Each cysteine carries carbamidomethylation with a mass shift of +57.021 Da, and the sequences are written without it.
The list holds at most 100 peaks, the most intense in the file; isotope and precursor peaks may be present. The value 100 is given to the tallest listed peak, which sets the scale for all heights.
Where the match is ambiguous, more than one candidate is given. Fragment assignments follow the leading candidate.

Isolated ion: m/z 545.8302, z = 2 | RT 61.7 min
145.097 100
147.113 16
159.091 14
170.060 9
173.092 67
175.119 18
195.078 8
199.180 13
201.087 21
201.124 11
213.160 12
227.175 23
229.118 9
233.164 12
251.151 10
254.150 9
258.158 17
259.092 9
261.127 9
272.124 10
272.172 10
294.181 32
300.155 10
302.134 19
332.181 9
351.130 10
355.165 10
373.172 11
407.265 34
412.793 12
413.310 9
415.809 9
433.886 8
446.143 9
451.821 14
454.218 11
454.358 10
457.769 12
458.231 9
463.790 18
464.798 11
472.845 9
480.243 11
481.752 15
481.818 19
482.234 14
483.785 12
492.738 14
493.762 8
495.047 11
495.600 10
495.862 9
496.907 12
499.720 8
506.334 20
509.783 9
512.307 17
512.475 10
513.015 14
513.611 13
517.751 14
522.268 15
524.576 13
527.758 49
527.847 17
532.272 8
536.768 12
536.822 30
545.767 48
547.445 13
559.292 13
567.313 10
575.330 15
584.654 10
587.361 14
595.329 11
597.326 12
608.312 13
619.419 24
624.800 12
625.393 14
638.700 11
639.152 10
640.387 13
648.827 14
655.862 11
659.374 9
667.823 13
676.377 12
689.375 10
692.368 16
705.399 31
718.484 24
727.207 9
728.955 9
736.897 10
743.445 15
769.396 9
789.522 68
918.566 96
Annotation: 147.11 -> y1, 294.18 -> y2, 407.27 -> y3, 506.33 -> y4, 619.42 -> y5, 718.48 -> y6, 789.52 -> y7, 918.57 -> y8, 173.09 -> b2, 302.13 -> b3, 373.17 -> b4, 355.17 -> b4-H2O, 567.31 -> b6-H2O, 145.10 -> a2, 536.82 -> precursor-H2O++, 272.12 -> internal AEA, 300.16 -> internal EAV
Top hit: TAEAVLVIFK (almost certain, 99%)
Chemical formula: C52H87N11O14 | Explained intensity: 35% | Backbone bonds with an ion: 8 of 9 | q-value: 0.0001 | Organism: Toxoplasma gondii | Residues whose order the peaks leave open: T1-A2

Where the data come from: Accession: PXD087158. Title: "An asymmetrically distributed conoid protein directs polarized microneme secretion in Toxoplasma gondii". The sample comes from Toxoplasma gondii ME49. The sample: extract: streptavidin enrichment of biotinylated proteins, in-gel tryptic digest. Proteins were digested with trypsin.